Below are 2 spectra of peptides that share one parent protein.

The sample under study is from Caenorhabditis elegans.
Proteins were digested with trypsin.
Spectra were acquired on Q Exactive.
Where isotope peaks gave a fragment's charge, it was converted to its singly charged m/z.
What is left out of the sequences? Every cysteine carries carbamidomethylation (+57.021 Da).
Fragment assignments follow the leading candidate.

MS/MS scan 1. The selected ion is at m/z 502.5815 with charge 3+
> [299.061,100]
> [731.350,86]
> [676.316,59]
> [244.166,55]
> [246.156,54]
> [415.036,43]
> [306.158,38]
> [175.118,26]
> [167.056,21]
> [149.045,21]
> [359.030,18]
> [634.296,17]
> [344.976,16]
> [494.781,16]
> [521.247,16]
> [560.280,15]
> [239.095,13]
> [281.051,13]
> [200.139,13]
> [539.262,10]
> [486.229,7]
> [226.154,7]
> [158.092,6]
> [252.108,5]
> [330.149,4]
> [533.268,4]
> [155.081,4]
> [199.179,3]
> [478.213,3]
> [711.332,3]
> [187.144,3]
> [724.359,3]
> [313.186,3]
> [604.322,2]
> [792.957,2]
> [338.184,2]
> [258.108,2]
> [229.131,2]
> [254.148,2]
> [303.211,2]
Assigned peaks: {"y7": 731.350, "b6": 676.316, "y2": 306.158, "y1": 175.118, "y6": 634.296, "b5-18": 521.247, "b5": 539.262, "y1-17": 158.092, "b2": 252.108, "b6-17(2+)": 330.149, "y4": 478.213, "SIH internal": 338.184, "VPG internal": 254.148}
Best match: NHSSIHVPGVGDMR 99%

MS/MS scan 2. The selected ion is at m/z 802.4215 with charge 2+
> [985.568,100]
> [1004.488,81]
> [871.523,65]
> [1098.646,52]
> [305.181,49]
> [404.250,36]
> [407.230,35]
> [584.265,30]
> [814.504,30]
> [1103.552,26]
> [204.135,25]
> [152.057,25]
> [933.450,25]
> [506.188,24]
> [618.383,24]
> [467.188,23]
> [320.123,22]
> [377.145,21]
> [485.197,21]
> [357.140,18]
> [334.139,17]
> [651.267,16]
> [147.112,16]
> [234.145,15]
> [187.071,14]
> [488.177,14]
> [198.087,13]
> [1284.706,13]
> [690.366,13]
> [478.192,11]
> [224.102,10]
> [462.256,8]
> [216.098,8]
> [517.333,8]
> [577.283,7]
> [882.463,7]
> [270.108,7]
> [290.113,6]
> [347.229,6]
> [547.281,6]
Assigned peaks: {"y10": 985.568, "y9": 871.523, "y11": 1098.646, "y3": 305.181, "y4": 404.250, "y8": 814.504, "y2": 204.135, "b5": 506.188, "y6": 618.383, "b3": 320.123, "b4": 377.145, "FGE internal": 334.139, "y1": 147.112, "GE internal": 187.071, "b5-18": 488.177, "y13": 1284.706, "a5": 478.192, "y5": 517.333}
Best match: DGFGEINGPVTIVTGK 99%

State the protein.
Bms1-type G domain-containing protein (CELE_Y61A9LA.10, Q9N306).

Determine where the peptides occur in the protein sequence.
DGFGEINGPVTIVTGK (106-121), NHSSIHVPGVGDMR (290-303).

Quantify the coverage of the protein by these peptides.
In residues: 30 of 1055, or 3%.